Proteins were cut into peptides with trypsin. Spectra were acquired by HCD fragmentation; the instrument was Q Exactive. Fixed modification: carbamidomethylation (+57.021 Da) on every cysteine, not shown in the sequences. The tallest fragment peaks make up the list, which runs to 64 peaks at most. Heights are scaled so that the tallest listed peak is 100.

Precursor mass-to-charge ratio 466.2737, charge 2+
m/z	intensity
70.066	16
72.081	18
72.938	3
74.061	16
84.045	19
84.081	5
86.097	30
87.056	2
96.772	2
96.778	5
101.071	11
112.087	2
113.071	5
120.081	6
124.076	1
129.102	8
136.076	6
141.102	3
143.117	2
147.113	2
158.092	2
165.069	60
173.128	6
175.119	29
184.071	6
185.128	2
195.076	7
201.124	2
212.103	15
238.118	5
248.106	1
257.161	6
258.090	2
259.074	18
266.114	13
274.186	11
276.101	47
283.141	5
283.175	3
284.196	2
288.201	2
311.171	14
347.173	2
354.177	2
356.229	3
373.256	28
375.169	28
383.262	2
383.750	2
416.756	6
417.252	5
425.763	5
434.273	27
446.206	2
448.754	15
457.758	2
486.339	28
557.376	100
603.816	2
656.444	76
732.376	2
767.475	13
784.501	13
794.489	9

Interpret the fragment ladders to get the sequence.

Precursor m/z 466.2737, charge 2+, neutral mass 930.533 Da.

The y series goes from the C-terminus, and its starting value is water plus a proton (19.018):
y1 175.119: +156.101 = R
y2 274.186: +99.067 = V
y3 373.256: +99.070 = V
y4 486.339: +113.083 = L/I
y5 557.376: +71.037 = A
y6 656.444: +99.068 = V
y7 784.501: +128.057 = Q
Subtract the last y ion from the whole peptide (MH+): 147.04 = M(+15.99)

b ions read from the N-terminal end; the starting point is a proton (1.007):
b2 276.101: +275.094 = a gap consistent with M(+15.99) + Q
b3 375.169: +99.068 = V
b4 446.206: +71.037 = A

Spectrum assigned to M[+15.9949]QVAIVVR (calc. 930.532 Da). Note that the steps do not separate L from I.

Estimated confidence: 99%
Identified fragments:
* 72.081 = imm V
* 84.045 = imm Q-NH3
* 86.097 = imm L/I
* 101.071 = imm Q
* 112.087 = imm R-NH3
* 158.092 = y1-NH3+
* 175.119 = y1+
* 185.128 = AI internal
* 212.103 = b2-CH4SO+
* 248.106 = a2+
* 257.161 = y2-NH3+
* 258.090 = b2-H2O+
* 259.074 = b2-NH3+
* 274.186 = y2+
* 276.101 = b2+
* 284.196 = VAI internal
* 311.171 = b3-CH4SO+
* 347.173 = a3+
* 356.229 = y3-NH3+
* 373.256 = y3+
* 375.169 = b3+
* 383.262 = VAIV internal
* 434.273 = precursor-CH4SO++
* 446.206 = b4+
* 457.758 = precursor-NH3++
* 486.339 = y4+
* 557.376 = y5+
* 656.444 = y6+
* 767.475 = y7-NH3+
* 784.501 = y7+